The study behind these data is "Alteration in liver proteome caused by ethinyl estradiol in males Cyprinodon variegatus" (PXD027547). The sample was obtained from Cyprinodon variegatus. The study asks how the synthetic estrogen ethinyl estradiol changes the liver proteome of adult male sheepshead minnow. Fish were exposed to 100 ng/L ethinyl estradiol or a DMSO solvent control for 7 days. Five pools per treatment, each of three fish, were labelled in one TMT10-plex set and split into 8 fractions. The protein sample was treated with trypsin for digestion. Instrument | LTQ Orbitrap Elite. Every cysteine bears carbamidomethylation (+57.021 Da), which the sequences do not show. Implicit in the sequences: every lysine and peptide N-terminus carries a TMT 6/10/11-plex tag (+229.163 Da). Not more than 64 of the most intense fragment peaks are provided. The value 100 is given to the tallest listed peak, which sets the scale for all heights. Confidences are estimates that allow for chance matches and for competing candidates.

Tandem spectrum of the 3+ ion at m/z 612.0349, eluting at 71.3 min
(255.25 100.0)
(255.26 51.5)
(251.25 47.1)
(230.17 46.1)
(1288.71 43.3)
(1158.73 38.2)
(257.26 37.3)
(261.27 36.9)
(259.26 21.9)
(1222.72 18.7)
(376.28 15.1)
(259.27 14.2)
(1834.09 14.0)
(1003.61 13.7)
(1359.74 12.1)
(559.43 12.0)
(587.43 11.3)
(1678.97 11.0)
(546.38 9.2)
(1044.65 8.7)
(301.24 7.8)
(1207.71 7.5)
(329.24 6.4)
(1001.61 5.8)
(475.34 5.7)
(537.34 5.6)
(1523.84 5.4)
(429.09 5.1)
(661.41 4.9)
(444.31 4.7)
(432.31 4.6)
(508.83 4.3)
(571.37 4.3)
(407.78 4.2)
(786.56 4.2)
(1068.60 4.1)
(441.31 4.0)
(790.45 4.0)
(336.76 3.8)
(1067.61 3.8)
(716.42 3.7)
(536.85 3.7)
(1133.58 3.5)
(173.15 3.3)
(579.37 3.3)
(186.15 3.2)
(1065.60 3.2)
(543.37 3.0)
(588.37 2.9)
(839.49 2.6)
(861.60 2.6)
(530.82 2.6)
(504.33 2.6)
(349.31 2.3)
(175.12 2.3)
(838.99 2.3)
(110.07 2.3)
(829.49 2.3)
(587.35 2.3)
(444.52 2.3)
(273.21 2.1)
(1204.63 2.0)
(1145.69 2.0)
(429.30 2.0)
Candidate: KINTEEDAVK
ID confidence: 0.99
PTMs: only the fixed ones; Error: +0.7 ppm; Intensity explained: 27%; Bonds covered: 7 of 9; Protein: Pyridoxal kinase (A0A3Q2EAE0); Location: 155-164; Protein's organism: Cyprinodon variegatus; Measured neutral mass: 1833.083 Da
Assignments: 230.17 cleaved tag, 376.28 y1, 407.78 b3²⁺, 475.34 y2, 546.38 y3, 559.43 a1, 587.35 b6²⁺, 587.43 b1, 661.41 y4, 786.56 a3, 790.45 y5, 1044.65 b5, 1288.71 b7, 1359.74 b8, 1834.09 precursor